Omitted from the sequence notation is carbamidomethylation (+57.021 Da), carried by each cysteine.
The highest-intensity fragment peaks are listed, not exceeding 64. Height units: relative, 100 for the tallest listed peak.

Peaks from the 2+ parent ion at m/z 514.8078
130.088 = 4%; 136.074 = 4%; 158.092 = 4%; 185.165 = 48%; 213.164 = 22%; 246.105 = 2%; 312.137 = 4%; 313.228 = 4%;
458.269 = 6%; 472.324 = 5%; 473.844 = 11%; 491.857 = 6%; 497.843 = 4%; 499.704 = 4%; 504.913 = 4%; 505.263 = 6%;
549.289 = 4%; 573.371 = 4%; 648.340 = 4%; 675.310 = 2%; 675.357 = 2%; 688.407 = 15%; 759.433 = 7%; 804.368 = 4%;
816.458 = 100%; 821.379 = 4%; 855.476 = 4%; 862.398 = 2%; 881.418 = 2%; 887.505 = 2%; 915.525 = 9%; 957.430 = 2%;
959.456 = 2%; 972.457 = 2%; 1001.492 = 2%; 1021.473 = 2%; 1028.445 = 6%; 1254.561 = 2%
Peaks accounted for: y4 at 472.324, y5 at 573.371, y6 at 688.407, y7 at 759.433, y8 at 816.458, y9 at 915.525, y9^2+ at 458.269, b2 at 213.164, y1-NH3 at 158.092, a2 at 185.165
ID: IVGADTVVVR
ID confidence: firm
Modifications: none | Chemical formula: C45H81N13O14 | Precursor mass error: -1.5 ppm | Matched intensity: 70% | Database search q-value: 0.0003 | Precursor neutral mass: 1027.601 Da | Order not fixed by the main ion series: V7-R10

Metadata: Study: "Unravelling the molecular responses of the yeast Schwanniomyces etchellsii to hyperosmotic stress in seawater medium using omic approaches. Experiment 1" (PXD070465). Protease for the digest: trypsin. Measurements were performed with TripleTOF 6600+ as the instrument.